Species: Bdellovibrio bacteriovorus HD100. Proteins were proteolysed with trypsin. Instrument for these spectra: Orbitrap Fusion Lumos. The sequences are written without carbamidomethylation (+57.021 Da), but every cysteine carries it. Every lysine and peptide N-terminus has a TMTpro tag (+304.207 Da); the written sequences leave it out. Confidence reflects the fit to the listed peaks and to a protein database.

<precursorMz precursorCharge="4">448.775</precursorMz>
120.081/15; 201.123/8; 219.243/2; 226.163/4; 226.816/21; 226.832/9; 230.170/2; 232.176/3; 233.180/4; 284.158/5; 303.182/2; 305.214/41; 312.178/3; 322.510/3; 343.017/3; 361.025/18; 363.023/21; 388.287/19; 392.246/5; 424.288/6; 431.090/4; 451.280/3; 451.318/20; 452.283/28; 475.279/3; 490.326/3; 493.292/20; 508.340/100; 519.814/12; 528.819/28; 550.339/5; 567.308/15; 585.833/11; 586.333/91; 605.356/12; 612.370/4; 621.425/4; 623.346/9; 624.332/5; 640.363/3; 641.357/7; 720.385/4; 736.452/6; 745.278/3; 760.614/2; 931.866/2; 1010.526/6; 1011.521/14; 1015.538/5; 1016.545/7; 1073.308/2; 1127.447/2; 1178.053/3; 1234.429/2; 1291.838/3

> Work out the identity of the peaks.
y(1) +K = 451.32, y(1)²⁺ = 226.16, y(2) +G = 508.34, y(3) +L = 621.43, y(4) +D = 736.45, b(1) +F = 452.28, b(2) +D = 567.31, b(3) +G = 624.33, b(4)²⁺ +K = 528.82, b(5)²⁺ +D = 586.33, y(2)-H2O = 490.33, b(4)-H2O²⁺ = 519.81, a(1) = 424.29, internal DGK = 605.36, internal DGKD = 720.39, imm F = 120.08, tag ion = 305.21

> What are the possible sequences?
FDGKDLGK
How sure: 99%

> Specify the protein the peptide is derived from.
Uncharacterized protein (Bd0120, Q6MRG5), residues 86 to 93.